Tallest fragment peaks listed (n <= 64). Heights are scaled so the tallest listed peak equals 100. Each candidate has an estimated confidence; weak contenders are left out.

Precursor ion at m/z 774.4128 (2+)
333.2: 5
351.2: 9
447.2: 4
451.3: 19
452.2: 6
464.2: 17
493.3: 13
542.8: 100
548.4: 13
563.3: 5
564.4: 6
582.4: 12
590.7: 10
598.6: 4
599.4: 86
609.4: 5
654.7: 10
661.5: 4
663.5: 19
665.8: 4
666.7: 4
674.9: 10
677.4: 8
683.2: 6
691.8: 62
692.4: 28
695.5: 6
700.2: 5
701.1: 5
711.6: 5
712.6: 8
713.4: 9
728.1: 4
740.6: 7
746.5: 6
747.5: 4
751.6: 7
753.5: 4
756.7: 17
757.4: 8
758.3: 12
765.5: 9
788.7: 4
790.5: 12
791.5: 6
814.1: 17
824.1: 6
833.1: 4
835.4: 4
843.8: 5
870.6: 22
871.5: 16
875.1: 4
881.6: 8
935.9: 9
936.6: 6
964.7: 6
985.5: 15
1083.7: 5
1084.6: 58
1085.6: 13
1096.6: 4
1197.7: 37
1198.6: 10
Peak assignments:
* 351.2 = y3 +QGF
* 464.2 = y4 +L
* 563.3 = y5 +V
* 677.4 = y6 +N
* 835.4 = y8 +SA
* 1096.6 = y10 +FN
* 599.4 = b2 +[TMTpro]-FF
* 713.4 = b3 +N
* 871.5 = b5 +SA
* 985.5 = b6 +N
* 1084.6 = b7 +V
* 1197.7 = b8 +L
* 333.2 = y3-18
* 447.2 = y4-17
* 582.4 = b2-17
* 695.5 = b3-18
* 765.5 = prec-18^2+
* 1085.6 = b7 M+1
* 1198.6 = b8 M+1
First choice: [TMTpro]-FFNSANVLQGF
Confidence: 0.99
Theoretical neutral mass: 1546.8105 Da
Share of listed intensity explained: 38%
Bond coverage: 7 of 10
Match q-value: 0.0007
From protein: MAP kinase-activating death domain protein (MADD, Q8WXG6)
Residues: 496-506
Protein's organism: Homo sapiens
Observed mass: 1546.811 Da
Termini: one end was not made by the enzyme
Order not shown by the fragments: S4-A5, Q9-F11

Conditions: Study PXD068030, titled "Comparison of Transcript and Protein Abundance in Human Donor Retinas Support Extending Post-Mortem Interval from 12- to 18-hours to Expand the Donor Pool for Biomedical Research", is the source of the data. The sample was sourced from Homo sapiens. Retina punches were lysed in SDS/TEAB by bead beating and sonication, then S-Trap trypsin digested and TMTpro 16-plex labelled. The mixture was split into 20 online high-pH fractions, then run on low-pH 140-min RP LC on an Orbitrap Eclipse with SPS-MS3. Conditions of this sample: material: retina (macular punch inferior to fovea); mixed in multiplex: post-mortem interval 12 h and 18 h, 7 donors; fraction: high pH fraction 32% acetonitrile. Proteins were subjected to digestion with trypsin. Acquisition details: instrument Orbitrap Eclipse, fragmentation CID. The fragment scans are low resolution (about ±0.5 m/z).